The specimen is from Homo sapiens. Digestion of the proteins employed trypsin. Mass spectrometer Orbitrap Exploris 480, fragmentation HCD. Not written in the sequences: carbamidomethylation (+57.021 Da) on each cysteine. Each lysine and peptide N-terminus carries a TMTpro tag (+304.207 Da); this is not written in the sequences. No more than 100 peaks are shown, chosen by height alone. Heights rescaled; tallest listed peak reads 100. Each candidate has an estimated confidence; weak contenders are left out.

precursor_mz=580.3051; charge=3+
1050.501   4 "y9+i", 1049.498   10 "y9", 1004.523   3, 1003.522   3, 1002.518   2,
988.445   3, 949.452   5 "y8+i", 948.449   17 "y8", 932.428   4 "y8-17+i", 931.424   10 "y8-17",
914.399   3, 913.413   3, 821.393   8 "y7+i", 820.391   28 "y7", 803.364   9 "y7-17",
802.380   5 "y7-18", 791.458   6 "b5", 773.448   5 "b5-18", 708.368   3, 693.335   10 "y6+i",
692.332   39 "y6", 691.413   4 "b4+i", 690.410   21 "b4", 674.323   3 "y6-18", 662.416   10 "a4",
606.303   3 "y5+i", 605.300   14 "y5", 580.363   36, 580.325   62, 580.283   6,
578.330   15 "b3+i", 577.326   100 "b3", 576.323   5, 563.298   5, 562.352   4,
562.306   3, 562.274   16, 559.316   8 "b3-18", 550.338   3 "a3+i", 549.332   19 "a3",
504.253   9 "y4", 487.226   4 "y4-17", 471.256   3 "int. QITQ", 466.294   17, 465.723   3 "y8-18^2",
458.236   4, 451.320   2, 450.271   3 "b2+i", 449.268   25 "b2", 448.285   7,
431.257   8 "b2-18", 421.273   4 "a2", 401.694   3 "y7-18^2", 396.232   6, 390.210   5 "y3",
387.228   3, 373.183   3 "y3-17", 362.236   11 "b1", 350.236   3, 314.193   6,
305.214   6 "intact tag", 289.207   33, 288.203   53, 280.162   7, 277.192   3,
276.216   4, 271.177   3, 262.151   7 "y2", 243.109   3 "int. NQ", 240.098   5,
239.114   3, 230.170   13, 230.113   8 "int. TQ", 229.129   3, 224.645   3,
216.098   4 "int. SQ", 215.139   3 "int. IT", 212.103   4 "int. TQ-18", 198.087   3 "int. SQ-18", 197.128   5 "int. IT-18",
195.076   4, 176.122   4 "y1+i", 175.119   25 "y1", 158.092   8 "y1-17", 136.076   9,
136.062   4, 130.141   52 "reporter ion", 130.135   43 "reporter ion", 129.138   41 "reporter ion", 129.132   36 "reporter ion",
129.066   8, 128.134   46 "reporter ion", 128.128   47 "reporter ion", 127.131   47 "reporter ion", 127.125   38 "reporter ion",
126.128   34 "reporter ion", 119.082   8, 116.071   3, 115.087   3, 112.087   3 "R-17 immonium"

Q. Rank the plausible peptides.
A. GSQITQQSTNQSR [confident]